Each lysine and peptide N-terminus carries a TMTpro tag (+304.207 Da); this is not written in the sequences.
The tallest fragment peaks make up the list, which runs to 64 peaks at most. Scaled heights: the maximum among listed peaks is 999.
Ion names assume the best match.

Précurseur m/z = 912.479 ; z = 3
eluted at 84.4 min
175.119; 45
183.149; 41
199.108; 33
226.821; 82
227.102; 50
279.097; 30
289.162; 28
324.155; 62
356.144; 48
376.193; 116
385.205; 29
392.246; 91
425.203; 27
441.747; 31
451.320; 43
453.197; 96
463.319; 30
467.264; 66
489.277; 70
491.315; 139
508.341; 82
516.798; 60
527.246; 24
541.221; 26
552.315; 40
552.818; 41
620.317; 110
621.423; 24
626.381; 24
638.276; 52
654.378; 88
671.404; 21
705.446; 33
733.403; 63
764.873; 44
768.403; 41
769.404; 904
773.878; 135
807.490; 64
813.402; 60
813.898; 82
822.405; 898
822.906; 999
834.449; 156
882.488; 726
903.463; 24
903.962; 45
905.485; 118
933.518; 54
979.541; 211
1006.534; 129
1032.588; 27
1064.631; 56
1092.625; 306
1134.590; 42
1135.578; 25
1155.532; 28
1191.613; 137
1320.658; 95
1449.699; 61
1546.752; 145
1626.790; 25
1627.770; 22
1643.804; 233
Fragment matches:
y1: 175.119
y2: 289.162
y3: 376.193
y4: 489.277
y5: 620.317
y6: 733.403
y7: 834.449
y8: 905.485
y9: 1006.534
y10: 1134.590
y11: 1191.613
y12: 1320.658
y13: 1449.699
y14: 1546.752
y14++: 773.878
y15: 1643.804
y15++: 822.405
b1: 392.246
b2: 491.315
b3: 654.378
b4: 769.404
b5: 882.488
b6: 979.541
b7: 1092.625
y14-H2O++: 764.873
y15-NH3: 1626.790
y15-H2O++: 813.402
y15-NH3++: 813.898
a2: 463.319
a3: 626.381
a7: 1064.631
internal-PE-CO: 199.108
internal-PE: 227.102
internal-YD: 279.097
internal-PPE: 324.155
internal-PEE: 356.144
internal-PPEE: 453.197
internal-PEEGQ: 541.221
internal-PPEEGQ: 638.276
y15++ isotope: 822.906
Peptide matches:
* SVYDLPIPPEEGQTATLMISNR [99%]
Mods: only the fixed ones
Explained intensity: 87%
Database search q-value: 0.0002
Protein: Protease HtpX homolog (htpX, Q6MNG9)
Residues: 250-271
Observed mass: 2734.415 Da
Order taken from the database: none

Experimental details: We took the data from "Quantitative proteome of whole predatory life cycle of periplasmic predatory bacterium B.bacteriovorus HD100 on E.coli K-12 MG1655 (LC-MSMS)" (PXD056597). The origin of the sample is Bdellovibrio bacteriovorus HD100. The sample: strain: HD100 and K-12 MG1655; material: cell pellet; genotype: wild type; medium: Ca/HEPES buffer. Enzymatic digestion was performed using trypsin. Measured on Orbitrap Fusion Lumos.